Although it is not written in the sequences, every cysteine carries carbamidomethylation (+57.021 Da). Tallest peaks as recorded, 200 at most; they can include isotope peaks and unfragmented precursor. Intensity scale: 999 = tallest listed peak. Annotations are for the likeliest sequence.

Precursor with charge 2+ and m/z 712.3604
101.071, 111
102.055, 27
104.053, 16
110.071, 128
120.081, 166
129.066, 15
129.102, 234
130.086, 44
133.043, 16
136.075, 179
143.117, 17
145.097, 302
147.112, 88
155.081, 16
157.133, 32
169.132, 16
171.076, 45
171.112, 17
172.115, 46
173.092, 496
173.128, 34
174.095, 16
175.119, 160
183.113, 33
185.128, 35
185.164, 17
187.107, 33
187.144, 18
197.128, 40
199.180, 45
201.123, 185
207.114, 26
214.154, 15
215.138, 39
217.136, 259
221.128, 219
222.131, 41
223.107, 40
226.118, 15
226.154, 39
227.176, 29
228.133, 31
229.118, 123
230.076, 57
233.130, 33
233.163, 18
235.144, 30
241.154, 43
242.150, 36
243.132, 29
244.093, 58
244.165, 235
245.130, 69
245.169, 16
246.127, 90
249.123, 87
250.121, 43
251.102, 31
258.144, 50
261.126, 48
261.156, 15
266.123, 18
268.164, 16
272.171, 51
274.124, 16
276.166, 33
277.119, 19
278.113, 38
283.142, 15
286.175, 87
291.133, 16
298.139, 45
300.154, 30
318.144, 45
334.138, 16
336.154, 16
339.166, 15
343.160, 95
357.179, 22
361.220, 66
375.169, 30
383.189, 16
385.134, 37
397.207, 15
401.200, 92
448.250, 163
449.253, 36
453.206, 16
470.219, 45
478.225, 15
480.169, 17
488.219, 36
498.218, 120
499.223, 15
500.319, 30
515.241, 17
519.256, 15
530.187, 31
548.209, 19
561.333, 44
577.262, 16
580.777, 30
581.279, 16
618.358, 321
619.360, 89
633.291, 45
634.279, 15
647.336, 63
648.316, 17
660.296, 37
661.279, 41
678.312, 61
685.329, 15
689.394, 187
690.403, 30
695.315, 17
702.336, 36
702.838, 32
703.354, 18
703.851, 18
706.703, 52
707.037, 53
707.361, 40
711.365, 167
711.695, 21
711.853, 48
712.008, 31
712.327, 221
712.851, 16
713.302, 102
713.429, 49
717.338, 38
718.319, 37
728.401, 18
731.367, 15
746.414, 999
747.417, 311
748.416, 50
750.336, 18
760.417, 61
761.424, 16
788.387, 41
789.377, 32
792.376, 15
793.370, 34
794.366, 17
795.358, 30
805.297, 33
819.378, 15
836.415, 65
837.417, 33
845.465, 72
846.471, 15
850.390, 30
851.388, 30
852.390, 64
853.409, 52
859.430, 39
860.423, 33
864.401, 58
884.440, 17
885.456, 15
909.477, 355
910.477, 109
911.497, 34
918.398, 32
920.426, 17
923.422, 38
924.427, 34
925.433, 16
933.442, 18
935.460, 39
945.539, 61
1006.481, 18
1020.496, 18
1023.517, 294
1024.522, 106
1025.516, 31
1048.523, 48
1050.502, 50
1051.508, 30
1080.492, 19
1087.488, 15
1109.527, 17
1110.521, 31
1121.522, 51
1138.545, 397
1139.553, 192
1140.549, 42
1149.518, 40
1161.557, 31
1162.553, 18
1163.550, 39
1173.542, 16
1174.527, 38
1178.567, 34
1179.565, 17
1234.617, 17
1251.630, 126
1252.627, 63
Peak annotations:
y1 +R: 175.119
y3 +SV: 361.220
y4 +S: 448.250
y5 +L: 561.333
y6 +G: 618.358
y7 +A: 689.394
y8 +G: 746.414
y9 +Y: 909.477
y10 +N: 1023.517
y11 +D: 1138.545
y12 +L: 1251.630
b2 +TA: 173.092
b3 +L: 286.175
b4 +D: 401.200
b5 +N: 515.241
b6 +Y: 678.312
y8-H2O: 728.401
y11-NH3: 1121.522
b2-H2O: 155.081
b3-H2O: 268.164
b4-H2O: 383.189
b5-NH3: 498.218
b6-H2O: 660.296
b6-NH3: 661.279
a2: 145.097
prec-H2O^2+: 703.354
prec-NH3^2+: 703.851
int(GA-CO): 101.071
int(GA): 129.066
int(GL-CO): 143.117
int(AL-CO): 157.133
int(GL): 171.112
int(LS-CO): 173.128
int(LS-H2O): 183.113
int(AL): 185.128
int(SV): 187.107
int(LS): 201.123
int(LD): 229.118
int(DN): 230.076
int(AGL): 242.150
int(GLS): 258.144
int(NY): 278.113
int(ALD): 300.154
int(LDN): 343.160
imm(Y): 136.075
b2 isotope: 174.095
y4 isotope: 449.253
b5-NH3 isotope: 499.223
y6 isotope: 619.360
y7 isotope: 690.403
y8 isotope: 747.417
y8 2nd isotope: 748.416
y9 isotope: 910.477
y10 isotope: 1024.522
y11 isotope: 1139.553
y11 2nd isotope: 1140.549
y12 isotope: 1252.627
Sequence: TALDNYGAGLSSVR (prob. 99%)
Modified residues: none
Theoretical neutral mass: 1422.7103 Da
Mass error: -2.8 ppm
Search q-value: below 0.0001
Organism: Nasonia vitripennis
Measured neutral mass: 1422.706 Da

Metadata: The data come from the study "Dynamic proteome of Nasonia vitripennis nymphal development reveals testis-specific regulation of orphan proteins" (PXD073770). The sample derives from Nasonia vitripennis. Enzyme: trypsin. The peptides were measured on Q Exactive HF.